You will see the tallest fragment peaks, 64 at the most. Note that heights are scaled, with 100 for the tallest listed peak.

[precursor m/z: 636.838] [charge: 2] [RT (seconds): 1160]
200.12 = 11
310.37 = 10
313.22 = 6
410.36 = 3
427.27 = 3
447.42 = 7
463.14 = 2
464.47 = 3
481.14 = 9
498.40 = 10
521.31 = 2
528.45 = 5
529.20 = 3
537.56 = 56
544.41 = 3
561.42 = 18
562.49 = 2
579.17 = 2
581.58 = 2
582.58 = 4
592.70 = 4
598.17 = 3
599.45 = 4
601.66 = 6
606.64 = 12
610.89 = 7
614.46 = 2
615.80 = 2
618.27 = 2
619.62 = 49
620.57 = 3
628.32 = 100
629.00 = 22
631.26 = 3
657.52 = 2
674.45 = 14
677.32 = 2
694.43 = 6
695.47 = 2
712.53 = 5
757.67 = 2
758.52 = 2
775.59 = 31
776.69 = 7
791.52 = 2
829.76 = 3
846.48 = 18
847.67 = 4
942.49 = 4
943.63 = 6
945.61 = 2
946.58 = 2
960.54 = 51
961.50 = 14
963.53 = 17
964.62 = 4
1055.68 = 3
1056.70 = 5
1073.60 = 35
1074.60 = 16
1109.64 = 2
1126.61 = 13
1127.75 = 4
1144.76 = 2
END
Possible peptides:
1) AQINATLNHYK - 99%
Calculated monoisotopic mass: 1271.6622 Da; Share of listed intensity explained: 75%; Backbone bonds with an ion: 9 of 10; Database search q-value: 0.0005; Neutral mass: 1271.661 Da
Assigned peaks: 200.12 b2, 310.37 y2, 313.22 b3, 410.36 b4-NH3, 427.27 b4, 447.42 y3, 481.14 y8^2+ or b5-NH3, 498.40 b5, 537.56 y9^2+, 561.42 y4, 562.49 y4 isotope, 599.45 b6, 628.32 precursor-H2O^2+, 674.45 y5, 694.43 b7-H2O, 712.53 b7, 758.52 y6-NH3, 775.59 y6, 776.69 y6 isotope, 846.48 y7, 847.67 y7 isotope, 942.49 y8-H2O, 945.61 b9-H2O, 960.54 y8, 961.50 y8 isotope, 963.53 b9, 964.62 b9 isotope, 1055.68 y9-H2O, 1073.60 y9, 1074.60 y9 isotope, 1109.64 b10-NH3, 1126.61 b10, 1127.75 b10 isotope

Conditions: Sample conditions: organism: Glycine max (soybean). Peptides were generated by digestion with trypsin. Spectra were acquired on LTQ Orbitrap. The fragment scans are low resolution (about ±0.5 m/z).